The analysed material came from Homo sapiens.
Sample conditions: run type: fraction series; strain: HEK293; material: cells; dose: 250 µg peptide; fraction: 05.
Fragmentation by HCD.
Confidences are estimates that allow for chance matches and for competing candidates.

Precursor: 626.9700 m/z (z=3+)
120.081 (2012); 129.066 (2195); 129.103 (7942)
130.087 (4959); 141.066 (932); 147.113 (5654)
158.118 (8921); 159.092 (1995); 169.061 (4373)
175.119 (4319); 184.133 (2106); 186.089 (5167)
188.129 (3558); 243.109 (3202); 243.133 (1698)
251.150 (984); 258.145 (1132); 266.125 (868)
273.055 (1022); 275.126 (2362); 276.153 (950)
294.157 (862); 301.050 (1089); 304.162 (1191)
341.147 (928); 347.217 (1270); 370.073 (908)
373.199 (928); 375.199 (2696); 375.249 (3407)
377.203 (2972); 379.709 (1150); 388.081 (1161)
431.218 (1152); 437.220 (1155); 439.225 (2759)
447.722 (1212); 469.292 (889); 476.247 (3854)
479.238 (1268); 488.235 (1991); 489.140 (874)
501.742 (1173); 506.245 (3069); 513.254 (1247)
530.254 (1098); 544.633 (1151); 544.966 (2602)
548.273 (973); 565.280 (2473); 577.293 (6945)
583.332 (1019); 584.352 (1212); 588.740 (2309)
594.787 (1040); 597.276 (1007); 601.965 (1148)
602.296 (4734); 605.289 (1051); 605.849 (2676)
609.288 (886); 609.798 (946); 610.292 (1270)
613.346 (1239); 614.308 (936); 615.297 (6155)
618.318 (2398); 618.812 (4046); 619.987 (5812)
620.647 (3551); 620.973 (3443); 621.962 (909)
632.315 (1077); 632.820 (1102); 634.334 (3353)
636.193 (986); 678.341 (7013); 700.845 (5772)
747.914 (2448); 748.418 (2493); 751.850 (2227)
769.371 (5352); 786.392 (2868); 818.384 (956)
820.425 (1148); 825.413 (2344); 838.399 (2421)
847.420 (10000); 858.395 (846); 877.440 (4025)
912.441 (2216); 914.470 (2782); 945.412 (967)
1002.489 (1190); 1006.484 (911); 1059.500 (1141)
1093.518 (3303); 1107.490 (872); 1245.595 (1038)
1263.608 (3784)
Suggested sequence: GQGVHHGLSEGWKETEK
Estimated confidence: 0.90
PTMs: none; Chemical formula: C81H123N25O27; Monoisotopic mass: 1877.9020 Da; Matched intensity: 48%; Cleavages seen: 14 of 16; Source protein: Suprabasin (SBSN, Q6UWP8)
Fragment ions:
  847.420 y15++
  129.103 y1-H2O
  678.341 b13-H2O++
  700.845 y12++
  147.113 y1
  769.371 y13++
  186.089 b2
  130.087 y1-NH3
  169.061 b2-NH3
  877.440 y7
  1263.608 y11
  620.973 p-H2O+++
  634.334 y5
  1093.518 y9
  243.109 b3
  506.245 y4
  377.203 y3
  786.392 b8
  439.225 y7++
  565.280 y15+++
  275.126 int(HH)
  751.850 b14++
  159.092 imm(W)
  488.235 y4-H2O
  479.238 b5
  1002.489 b10
  501.742 b10++
  437.220 b9++
  431.218 int(GVHH)
  820.425 y6
  1059.500 b11
  258.145 y2-H2O
  632.820 y11++ isotope
  530.254 b11++
  632.315 y11++
  1245.595 b12
  276.153 y2
  1006.484 y8
  294.157 int(GVH)
  858.395 b16-NH3++